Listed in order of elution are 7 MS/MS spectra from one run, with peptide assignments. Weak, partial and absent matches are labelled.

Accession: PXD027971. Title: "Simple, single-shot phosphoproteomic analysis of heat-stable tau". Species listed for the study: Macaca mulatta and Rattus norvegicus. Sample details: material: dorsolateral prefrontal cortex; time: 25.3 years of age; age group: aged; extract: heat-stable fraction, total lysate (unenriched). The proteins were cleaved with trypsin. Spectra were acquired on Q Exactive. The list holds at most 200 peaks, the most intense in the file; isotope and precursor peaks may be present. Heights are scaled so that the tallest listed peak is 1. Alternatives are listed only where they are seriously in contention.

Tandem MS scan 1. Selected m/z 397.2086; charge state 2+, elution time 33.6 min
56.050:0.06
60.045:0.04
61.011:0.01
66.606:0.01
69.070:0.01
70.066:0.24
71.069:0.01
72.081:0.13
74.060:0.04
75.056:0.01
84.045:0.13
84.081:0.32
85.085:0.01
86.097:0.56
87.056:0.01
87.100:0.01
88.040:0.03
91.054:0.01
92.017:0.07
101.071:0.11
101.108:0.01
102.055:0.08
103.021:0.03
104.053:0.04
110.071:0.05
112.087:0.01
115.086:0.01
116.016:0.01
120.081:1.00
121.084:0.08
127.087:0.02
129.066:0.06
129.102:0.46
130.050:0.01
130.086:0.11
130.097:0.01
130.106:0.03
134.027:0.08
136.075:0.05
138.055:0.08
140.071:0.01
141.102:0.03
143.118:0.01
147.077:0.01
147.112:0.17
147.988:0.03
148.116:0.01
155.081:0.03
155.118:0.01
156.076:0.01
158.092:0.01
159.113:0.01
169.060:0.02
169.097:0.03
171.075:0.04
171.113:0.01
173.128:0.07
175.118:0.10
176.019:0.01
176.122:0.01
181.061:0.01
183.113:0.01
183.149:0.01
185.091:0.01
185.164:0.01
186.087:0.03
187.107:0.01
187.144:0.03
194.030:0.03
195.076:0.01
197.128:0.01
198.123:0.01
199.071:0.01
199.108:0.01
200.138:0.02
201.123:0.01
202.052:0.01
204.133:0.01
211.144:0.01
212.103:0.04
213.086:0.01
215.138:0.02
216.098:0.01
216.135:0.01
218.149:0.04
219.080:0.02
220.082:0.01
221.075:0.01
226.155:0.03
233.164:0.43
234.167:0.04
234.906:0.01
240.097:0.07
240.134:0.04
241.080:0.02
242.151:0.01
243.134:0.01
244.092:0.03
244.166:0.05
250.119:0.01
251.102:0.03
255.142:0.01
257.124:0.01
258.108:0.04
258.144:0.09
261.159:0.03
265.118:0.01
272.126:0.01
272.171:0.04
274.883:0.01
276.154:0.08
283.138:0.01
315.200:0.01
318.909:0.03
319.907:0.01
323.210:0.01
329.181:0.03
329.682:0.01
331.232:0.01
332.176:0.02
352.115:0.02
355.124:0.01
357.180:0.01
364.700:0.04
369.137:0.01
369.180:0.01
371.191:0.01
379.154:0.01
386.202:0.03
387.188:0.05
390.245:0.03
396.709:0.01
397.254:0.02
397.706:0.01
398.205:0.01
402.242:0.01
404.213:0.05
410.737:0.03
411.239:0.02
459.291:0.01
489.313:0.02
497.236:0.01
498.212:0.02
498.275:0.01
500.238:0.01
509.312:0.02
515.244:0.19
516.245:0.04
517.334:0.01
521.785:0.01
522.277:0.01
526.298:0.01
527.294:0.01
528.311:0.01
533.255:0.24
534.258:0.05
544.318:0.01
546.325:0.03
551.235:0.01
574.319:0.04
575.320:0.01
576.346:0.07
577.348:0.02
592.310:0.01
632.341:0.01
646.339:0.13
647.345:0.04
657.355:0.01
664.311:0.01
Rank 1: FLEEAGK (prob. 0.55) or something unlisted (prob. 0.45)
Fragment matches: 84.05 = imm. E-H2O | 84.08 = imm. K-NH3 | 85.09 = imm. K-NH3 M+1 | 86.10 = imm. L/I | 87.10 = imm. L/I M+1 | 101.07 = int. AG-CO | 101.11 = imm. K | 102.06 = imm. E | 120.08 = imm. F | 121.08 = imm. F M+1 | 129.07 = int. AG | 129.10 = y1-H2O | 130.09 = y1-NH3 | 147.11 = y1 | 148.12 = y1 M+1 | 187.11 = y2-NH3 | 204.13 = y2 | 215.14 = int. LE-CO | 233.16 = a2 | 234.17 = a2 M+1 | 240.10 = int. EAG-H2O | 243.13 = int. LE | 258.11 = int. EAG | 258.14 = y3-NH3 | 261.16 = b2 | 386.20 = y4-H2O | 387.19 = y4-NH3 | 404.21 = y4 | 515.24 = y5-H2O | 516.25 = y5-H2O M+1 | 533.26 = y5 | 534.26 = y5 M+1 | 646.34 = y6 | 647.35 = y6 M+1

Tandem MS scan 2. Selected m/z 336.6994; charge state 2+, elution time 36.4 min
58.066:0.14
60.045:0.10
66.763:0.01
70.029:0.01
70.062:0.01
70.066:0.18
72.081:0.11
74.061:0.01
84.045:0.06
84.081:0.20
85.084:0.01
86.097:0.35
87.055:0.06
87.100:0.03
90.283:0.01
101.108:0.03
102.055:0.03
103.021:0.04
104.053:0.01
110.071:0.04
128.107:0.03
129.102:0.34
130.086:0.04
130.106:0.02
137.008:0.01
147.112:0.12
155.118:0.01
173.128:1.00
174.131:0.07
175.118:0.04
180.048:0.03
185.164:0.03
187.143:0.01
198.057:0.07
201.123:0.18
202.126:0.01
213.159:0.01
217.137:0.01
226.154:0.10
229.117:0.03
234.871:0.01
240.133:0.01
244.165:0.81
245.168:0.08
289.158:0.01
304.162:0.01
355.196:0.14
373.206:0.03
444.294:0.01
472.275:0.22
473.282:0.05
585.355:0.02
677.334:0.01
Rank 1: not identified

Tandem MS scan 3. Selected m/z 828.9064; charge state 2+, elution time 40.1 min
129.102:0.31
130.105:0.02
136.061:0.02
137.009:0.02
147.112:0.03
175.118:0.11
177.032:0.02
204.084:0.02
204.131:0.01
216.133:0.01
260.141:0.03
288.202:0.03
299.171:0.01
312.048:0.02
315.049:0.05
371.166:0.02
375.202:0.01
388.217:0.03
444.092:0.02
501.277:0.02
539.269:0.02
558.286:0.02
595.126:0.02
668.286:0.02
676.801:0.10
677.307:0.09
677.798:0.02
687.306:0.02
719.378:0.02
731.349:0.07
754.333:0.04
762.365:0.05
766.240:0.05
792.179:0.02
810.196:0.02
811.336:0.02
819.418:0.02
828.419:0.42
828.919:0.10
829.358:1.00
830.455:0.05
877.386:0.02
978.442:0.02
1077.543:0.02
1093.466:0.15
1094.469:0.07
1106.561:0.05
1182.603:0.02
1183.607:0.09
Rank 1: no peptide assigned

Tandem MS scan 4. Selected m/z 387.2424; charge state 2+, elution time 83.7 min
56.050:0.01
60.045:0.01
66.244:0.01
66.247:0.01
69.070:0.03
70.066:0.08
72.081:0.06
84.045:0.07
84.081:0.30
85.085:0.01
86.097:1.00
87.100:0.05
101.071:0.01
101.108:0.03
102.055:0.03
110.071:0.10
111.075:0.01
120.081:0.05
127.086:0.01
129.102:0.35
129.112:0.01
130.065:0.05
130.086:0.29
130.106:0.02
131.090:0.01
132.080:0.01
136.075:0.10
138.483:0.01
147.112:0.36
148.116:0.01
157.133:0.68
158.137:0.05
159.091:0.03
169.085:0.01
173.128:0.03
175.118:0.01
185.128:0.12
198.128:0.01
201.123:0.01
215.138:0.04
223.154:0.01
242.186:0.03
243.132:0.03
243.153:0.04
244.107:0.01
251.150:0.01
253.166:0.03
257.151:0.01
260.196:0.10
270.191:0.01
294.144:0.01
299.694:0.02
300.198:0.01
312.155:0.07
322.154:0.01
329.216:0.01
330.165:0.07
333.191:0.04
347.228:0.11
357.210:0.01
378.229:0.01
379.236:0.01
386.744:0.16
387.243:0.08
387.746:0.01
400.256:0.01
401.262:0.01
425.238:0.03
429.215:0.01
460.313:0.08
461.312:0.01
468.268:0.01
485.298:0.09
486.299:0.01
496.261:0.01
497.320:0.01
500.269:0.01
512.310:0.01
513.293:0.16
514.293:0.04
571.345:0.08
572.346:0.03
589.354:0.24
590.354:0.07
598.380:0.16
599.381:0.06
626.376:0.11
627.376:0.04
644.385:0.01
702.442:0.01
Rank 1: AIELSLK (prob. 0.85) or something unlisted (prob. 0.15)
Explained intensity: 71%
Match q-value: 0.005
Order taken from the database: none
Fragment matches: 60.05 = imm. S | 84.05 = imm. E-H2O | 84.08 = imm. K-NH3 | 85.09 = imm. K-NH3 M+1 | 86.10 = imm. L/I | 87.10 = imm. L/I M+1 | 101.11 = imm. K | 102.06 = imm. E | 129.10 = y1-H2O | 130.09 = y1-NH3 | 131.09 = y1-NH3 M+1 | 147.11 = y1 | 148.12 = y1 M+1 | 157.13 = a2 | 158.14 = a2 M+1 | 173.13 = int. LS-CO | 185.13 = b2 | 201.12 = int. LS | 215.14 = int. IE-CO | 242.19 = y2-H2O | 243.13 = int. IE | 260.20 = y2 | 312.16 = int. ELS-H2O | 329.22 = y3-H2O | 330.17 = int. ELS | 347.23 = y3 | 387.24 = parent²⁺ | 387.75 = parent²⁺ M+1 | 460.31 = y4 | 461.31 = y4 M+1 | 571.35 = y5-H2O | 572.35 = y5-H2O M+1 | 589.35 = y5 | 590.35 = y5 M+1 | 702.44 = y6

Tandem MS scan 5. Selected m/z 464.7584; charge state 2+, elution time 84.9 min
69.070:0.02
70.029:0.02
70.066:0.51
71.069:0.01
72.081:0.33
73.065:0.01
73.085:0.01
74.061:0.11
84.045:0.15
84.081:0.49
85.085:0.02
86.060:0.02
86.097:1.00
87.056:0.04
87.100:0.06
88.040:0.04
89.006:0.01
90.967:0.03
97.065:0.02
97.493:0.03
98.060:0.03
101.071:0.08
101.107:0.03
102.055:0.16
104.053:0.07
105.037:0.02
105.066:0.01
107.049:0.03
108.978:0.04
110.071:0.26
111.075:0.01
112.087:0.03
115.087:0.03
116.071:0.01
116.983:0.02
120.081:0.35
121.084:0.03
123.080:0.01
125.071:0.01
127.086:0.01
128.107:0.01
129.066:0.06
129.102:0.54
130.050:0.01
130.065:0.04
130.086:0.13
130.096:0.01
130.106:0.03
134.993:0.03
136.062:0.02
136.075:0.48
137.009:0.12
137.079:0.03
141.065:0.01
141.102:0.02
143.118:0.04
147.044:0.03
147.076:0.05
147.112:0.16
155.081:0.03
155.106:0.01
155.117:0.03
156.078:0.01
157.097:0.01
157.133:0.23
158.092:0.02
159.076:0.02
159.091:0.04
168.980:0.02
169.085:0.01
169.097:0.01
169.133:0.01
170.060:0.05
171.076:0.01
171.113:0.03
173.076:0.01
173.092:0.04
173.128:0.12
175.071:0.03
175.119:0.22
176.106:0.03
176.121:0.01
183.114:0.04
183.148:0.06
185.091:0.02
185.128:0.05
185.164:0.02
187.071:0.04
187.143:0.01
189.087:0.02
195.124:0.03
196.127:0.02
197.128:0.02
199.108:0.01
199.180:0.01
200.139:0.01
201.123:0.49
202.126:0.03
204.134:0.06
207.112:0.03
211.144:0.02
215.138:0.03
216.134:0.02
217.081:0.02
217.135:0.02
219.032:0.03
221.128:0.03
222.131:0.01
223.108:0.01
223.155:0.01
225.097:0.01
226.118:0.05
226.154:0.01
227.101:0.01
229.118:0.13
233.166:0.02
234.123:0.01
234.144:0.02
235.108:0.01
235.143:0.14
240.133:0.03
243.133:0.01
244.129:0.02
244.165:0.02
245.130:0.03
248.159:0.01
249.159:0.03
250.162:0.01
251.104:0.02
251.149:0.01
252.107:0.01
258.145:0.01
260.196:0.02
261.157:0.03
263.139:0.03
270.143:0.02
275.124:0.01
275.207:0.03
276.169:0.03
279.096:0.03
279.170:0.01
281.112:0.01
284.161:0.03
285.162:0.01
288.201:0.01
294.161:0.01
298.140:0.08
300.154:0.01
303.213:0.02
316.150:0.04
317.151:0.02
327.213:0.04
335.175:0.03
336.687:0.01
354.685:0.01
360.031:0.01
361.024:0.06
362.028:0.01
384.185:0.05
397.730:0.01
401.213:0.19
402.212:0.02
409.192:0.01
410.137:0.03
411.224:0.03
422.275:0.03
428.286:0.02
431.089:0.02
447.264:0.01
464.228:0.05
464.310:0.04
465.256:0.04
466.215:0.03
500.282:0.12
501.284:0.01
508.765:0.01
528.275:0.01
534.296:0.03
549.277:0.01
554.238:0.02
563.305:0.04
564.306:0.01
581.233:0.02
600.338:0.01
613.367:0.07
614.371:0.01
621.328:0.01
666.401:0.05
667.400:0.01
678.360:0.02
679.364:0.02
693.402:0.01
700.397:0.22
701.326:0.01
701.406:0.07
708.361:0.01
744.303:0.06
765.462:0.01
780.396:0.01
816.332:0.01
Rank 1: DLSLVPER (prob. 0.60) or something unlisted (prob. 0.40)
Fragment matches: 70.07 = imm. P | 71.07 = imm. P M+1 | 72.08 = imm. V | 73.09 = imm. V M+1 | 84.05 = imm. E-H2O | 86.10 = imm. L/I | 87.10 = imm. L/I M+1 | 88.04 = a1 | 102.06 = imm. E | 112.09 = imm. R-NH3 | 158.09 = y1-NH3 | 175.12 = y1 | 176.12 = y1 M+1 | 201.12 = a2 | 202.13 = a2 M+1 | 229.12 = b2 | 298.14 = b3-H2O | 316.15 = b3 | 384.19 = y3-NH3 | 401.21 = y3 | 411.22 = b4-H2O | 500.28 = y4 | 501.28 = y4 M+1 | 613.37 = y5 | 614.37 = y5 M+1 | 700.40 = y6 | 701.41 = y6 M+1

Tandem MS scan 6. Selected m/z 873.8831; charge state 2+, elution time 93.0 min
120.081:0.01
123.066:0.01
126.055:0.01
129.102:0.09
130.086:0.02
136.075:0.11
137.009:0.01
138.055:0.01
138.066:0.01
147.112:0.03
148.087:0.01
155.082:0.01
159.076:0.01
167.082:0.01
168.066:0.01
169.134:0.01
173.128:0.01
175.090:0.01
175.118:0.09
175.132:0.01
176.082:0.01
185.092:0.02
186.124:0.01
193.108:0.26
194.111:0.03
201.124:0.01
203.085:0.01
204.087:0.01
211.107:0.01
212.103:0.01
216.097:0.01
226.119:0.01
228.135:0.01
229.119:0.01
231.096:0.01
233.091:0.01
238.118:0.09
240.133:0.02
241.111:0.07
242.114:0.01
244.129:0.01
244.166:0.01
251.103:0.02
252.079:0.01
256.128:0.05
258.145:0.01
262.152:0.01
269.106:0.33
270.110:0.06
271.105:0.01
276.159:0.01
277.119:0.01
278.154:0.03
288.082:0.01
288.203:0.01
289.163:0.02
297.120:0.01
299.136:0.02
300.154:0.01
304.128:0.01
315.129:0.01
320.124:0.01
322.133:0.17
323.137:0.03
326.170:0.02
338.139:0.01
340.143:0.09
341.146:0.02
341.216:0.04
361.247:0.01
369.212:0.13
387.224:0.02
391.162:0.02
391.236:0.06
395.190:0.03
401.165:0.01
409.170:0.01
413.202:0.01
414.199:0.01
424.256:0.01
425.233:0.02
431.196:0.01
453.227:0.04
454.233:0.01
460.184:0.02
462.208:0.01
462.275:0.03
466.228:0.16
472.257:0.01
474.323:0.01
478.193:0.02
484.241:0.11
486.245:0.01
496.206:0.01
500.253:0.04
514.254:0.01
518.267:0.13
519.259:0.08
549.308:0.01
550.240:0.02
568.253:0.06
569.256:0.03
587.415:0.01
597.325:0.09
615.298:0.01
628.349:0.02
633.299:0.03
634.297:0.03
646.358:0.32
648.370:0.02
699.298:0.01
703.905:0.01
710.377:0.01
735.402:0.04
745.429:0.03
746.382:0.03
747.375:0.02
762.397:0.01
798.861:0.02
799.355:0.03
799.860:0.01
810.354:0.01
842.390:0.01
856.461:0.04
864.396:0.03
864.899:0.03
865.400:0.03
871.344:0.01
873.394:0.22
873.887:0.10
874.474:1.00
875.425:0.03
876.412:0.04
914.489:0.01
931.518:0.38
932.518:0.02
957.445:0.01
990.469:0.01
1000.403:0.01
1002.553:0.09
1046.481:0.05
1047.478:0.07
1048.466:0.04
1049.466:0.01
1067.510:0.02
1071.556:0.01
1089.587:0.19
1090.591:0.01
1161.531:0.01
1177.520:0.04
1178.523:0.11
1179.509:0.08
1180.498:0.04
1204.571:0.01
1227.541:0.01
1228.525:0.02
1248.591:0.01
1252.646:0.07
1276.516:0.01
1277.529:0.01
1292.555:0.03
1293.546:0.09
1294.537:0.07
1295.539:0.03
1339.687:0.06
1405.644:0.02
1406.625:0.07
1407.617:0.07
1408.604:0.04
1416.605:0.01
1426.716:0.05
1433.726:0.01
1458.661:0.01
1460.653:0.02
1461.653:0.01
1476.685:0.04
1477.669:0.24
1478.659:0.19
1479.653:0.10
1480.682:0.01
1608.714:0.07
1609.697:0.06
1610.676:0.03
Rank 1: none found
Some peaks fit a peptide that may have been co-isolated: HMALDMGNEIDTQNR (2+), giving 175.12 = y1 | 269.11 = b2 | 289.16 = y2 | 340.14 = b3 | 453.23 = b4 | 518.27 = y4 | 568.25 = b5 | 633.30 = y5 | 699.30 = b6 | 746.38 = y6 | 875.43 = y7 | 1046.48 = y9 | 1177.52 = y10 | 1292.56 = y11 | 1405.64 = y12

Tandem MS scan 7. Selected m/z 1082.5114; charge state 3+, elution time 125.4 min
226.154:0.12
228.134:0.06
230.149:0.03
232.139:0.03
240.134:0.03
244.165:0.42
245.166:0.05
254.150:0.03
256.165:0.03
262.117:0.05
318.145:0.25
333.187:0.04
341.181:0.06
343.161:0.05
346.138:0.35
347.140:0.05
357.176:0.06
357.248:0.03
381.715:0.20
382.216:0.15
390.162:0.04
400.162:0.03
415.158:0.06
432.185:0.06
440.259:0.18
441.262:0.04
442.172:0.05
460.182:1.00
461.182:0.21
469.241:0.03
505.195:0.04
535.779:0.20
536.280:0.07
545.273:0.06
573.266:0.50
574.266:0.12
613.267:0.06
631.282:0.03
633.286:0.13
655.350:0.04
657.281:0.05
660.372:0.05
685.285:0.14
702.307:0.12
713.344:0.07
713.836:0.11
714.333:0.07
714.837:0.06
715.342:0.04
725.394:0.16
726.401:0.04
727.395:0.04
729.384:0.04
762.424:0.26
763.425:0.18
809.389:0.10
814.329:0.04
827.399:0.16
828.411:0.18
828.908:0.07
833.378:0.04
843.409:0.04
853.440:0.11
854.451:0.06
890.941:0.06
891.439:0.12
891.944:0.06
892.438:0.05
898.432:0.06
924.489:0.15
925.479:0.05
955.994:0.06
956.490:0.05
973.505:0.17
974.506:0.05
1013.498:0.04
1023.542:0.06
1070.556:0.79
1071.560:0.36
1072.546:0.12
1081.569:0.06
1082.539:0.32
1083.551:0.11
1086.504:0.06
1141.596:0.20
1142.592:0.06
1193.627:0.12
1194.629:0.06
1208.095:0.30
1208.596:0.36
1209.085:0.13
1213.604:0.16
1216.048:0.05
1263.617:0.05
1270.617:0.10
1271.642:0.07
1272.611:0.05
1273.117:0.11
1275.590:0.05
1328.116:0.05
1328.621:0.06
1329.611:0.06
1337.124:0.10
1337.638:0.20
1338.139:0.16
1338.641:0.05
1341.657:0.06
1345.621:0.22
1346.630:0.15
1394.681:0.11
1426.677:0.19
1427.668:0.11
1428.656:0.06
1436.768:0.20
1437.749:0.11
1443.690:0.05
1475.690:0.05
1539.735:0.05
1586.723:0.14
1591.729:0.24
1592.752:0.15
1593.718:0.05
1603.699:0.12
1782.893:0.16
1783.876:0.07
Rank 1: not identified